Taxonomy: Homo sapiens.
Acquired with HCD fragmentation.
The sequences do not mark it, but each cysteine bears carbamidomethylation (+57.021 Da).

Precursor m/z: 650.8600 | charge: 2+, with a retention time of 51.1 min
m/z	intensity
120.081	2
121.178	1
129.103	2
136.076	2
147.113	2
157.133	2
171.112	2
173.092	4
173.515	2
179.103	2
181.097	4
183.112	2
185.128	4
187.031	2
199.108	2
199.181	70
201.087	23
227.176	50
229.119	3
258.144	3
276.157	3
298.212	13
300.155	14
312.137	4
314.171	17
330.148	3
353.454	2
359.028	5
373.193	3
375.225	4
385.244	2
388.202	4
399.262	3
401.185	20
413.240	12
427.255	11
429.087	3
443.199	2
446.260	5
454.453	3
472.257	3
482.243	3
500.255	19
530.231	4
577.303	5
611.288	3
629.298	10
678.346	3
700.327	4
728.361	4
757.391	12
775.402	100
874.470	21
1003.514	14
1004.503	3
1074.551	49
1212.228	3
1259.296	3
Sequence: LLAEVPTMAVEK (90%)
Chemical formula: C58H101N13O18S
Calculated monoisotopic mass: 1299.7108 Da
Precursor mass error: -4.1 ppm
Explained intensity: 89%
Cleavages seen: 10 of 11
Protein match: DNA-directed RNA polymerases I and III subunit RPAC1 (POLR1C, O15160)
Protein positions: 80-91
Neutral mass: 1299.705 Da
Order taken from the database: none
What each peak is:
| m/z | ion |
|---|---|
| 147.113 | y1 |
| 276.157 | y2 |
| 375.225 | y3 |
| 446.260 | y4 |
| 577.303 | y5 |
| 678.346 | y6 |
| 775.402 | y7 |
| 388.202 | y7^2 |
| 874.470 | y8 |
| 1003.514 | y9 |
| 1074.551 | y10 |
| 227.176 | b2 |
| 298.212 | b3 |
| 427.255 | b4 |
| 129.103 | y1-18 |
| 258.144 | y2-18 |
| 757.391 | y7-18 |
| 199.181 | a2 |
| 399.262 | a4 |
| 157.133 | int(LA-28) |
| 171.112 | int(AV) |
| 173.092 | int(AE-28) |
| 181.097 | int(PT-18) |
| 185.128 | int(LA) |
| 199.108 | int(PT) |
| 201.087 | int(AE) |
| 229.119 | int(EV) |
| 300.155 | int(AEV) |
| 312.137 | int(PTM-18) |
| 314.171 | int(LAE) |
| 330.148 | int(PTM) |
| 401.185 | int(PTMA) |
| 413.240 | int(LAEV) |
| 500.255 | int(PTMAV) |
| 629.298 | int(PTMAVE) |